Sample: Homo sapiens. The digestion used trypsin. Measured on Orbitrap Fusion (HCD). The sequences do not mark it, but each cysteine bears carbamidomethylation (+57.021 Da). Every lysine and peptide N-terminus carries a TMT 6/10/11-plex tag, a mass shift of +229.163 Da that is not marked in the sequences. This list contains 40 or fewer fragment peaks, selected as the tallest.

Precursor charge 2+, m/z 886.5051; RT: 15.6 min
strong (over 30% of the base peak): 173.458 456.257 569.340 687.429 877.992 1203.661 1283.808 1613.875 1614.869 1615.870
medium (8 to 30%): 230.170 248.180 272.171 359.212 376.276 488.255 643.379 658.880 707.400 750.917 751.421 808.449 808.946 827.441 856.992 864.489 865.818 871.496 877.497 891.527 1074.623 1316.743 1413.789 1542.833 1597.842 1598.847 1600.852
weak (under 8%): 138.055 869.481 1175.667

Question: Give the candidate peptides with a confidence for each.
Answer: EETQKELPSPR
Confidence in the match: 99%

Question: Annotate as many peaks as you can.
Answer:
tag ion: 230.170
y2: 272.171
b1: 359.212
y4: 456.257
b2: 488.255
y5: 569.340
b7²⁺: 658.880
b8²⁺: 707.400
b9²⁺: 750.917
b9²⁺+i: 751.421
precursor-H2O²⁺: 877.497
precursor-NH3²⁺: 877.992
b5: 1074.623
a6: 1175.667
b6: 1203.661
b7: 1316.743
b8: 1413.789

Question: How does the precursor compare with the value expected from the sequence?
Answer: Error in ppm: +4.2 (calculated m/z 886.5014).